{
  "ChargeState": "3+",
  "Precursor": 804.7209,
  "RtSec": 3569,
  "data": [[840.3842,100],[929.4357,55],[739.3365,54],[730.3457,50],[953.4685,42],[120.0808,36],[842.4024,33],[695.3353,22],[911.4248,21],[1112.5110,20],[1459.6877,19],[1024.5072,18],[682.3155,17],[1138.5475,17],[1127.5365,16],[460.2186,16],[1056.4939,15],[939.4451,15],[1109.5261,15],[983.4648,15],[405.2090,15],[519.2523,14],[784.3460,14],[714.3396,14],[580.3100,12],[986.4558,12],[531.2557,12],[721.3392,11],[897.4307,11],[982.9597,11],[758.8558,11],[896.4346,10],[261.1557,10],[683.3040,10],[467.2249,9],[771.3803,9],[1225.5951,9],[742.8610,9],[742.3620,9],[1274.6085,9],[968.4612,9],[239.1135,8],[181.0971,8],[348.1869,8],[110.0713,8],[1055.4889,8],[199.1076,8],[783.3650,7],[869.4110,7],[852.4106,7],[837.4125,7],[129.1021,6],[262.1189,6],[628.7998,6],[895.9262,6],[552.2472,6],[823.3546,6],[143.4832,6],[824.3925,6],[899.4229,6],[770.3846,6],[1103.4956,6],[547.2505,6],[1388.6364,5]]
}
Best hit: none found

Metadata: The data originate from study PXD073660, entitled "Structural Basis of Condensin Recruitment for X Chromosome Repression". Species: Caenorhabditis elegans. The enzyme used for digestion was trypsin. Spectra from Orbitrap Ascend.